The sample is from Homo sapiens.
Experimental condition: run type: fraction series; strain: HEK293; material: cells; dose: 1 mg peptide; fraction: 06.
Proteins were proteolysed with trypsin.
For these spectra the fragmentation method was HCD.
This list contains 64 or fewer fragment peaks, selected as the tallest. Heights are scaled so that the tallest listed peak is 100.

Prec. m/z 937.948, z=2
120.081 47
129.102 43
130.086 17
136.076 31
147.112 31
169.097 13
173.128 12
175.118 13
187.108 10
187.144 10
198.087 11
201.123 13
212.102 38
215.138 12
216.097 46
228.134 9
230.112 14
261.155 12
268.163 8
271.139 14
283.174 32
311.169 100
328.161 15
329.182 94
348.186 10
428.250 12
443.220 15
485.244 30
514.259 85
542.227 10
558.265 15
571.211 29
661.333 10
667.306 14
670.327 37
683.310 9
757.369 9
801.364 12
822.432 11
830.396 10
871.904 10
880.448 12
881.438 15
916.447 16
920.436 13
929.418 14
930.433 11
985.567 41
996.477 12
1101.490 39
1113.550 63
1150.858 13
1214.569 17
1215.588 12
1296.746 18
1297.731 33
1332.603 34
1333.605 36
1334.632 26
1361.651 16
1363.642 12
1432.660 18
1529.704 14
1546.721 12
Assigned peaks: 120.081 [imm(F)]; 129.102 [y1-H2O]; 130.086 [y1-NH3]; 136.076 [imm(Y)]; 147.112 [y1]; 187.144 [int(TL-CO)]; 198.087 [b2-H2O]; 215.138 [int(TL)]; 216.097 [b2]; 228.134 [int(LN)]; 261.155 [y2]; 311.169 [b3-H2O]; 329.182 [b3]; 348.186 [y3]; 443.220 [b4]; 485.244 [y4]; 514.259 [b5]; 661.333 [b6]; 670.327 [y6]; 801.364 [y7]; 830.396 [y14^2]; 920.436 [b8-NH3]; 1101.490 [y9]; 1214.569 [y10]; 1361.651 [y11]; 1432.660 [y12]; 1529.704 [y13-NH3]; 1546.721 [y13]
Putative peptide: (+43.01)-ATLNAFLYHMGQHSNK
How sure: firm
Modified residues: carbamylation on the N-terminus | Molecular formula: C82H123N25O24S | From protein: ATPase family AAA domain-containing protein 3B (ATAD3B, Q5T9A4) | Residues: 431-446 | Species: Homo sapiens | Order taken from the database: A1-T2, Y8-H9, G11-Q12